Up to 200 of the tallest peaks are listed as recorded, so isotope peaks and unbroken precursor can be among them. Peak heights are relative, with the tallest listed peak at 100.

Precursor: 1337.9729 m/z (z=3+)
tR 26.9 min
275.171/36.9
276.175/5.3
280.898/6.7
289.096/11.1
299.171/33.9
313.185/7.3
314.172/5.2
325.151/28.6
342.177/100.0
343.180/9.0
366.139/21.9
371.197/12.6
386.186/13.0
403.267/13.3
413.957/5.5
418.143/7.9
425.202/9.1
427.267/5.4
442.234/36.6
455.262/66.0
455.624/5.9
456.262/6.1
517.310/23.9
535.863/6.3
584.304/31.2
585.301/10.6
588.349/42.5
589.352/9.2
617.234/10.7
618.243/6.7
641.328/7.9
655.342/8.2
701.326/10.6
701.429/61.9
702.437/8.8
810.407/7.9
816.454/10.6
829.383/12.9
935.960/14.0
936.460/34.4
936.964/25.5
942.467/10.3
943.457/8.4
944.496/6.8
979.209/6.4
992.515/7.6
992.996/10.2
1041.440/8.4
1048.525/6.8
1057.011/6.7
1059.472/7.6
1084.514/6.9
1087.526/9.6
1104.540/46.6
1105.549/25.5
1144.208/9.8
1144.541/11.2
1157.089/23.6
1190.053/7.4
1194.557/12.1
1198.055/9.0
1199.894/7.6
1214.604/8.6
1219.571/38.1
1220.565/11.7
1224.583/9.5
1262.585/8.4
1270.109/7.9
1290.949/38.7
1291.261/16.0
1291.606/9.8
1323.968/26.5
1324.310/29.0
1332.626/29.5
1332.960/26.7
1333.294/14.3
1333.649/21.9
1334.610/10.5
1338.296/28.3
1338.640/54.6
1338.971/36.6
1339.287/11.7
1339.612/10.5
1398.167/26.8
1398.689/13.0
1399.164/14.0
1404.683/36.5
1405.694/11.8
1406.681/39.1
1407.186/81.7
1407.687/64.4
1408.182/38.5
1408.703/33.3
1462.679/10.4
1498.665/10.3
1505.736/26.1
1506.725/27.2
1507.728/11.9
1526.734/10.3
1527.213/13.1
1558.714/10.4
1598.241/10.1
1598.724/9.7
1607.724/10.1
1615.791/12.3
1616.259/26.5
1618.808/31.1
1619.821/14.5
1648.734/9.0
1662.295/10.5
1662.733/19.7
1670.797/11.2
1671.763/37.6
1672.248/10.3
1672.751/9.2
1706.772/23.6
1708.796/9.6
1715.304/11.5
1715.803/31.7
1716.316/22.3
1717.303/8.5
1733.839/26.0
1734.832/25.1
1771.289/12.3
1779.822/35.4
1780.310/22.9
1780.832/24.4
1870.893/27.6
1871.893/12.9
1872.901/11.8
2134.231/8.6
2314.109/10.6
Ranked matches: {"[+43.0058]-VAQLEAQC[+57.0215]QEPC[+57.0215]KDTVQIHDITGKDC[+57.0215]QDIANKGAK": "99%"}
Modifications: carbamylation on the N-terminus, carbamidomethylation on C8, carbamidomethylation on C12 and carbamidomethylation on C26
Monoisotopic mass: 4010.8884 Da
Precursor error: +2.1 ppm
Intensity explained: 49%
Organism: Homo sapiens
Observed mass: 4010.897 Da
Peak assignments: 275.171 y3, 276.175 y3 13C, 289.096 int(QC[+57.0215]), 299.171 int(IAN), 313.185 int(AQL), 314.172 int(LEA), 325.151 b3-NH3, 342.177 b3, 343.180 b3 13C, 386.186 int(PC[+57.0215]K), 403.267 y4, 427.267 a4, 455.262 b4, 456.262 b4 13C, 517.310 y5, 584.304 b5, 588.349 y6, 589.352 y6 13C, 655.342 b6, 701.326 int(PC[+57.0215]KDTV), 701.429 y7, 702.437 y7 13C, 816.454 y8, 935.960 y17^2, 992.515 y18^2, 1087.526 y10-NH3, 1104.540 y10, 1105.549 y10 13C, 1219.571 y11, 1220.565 y11 13C, 1398.167 y25-NH3^2, 1404.683 y13, 1405.694 y13 13C, 1406.681 y25^2, 1407.186 y25^2 13C, 1407.687 y25^2 13C2, 1408.182 y25^2 13C3, 1462.679 y26-NH3^2, 1505.736 y14, 1526.734 y27-NH3^2, 1618.808 y15, 1619.821 y15 13C, 1670.797 y29-NH3^2, 1715.803 y16-H2O, 1733.839 y16, 1734.832 y16 13C, 1870.893 y17, 1871.893 y17 13C, 1872.901 y17 13C2

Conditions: Sample origin: Homo sapiens. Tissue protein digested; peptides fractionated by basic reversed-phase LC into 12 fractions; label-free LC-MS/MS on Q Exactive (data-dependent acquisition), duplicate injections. Sample conditions: material: lung tissue; clinical group: lung squamous cell carcinoma tumor; method: label-free LC-MS/MS, Q Exactive, basic reversed-phase fractionation; fraction: bRPLC fraction 01. Proteins were digested with trypsin. Fragmented by HCD.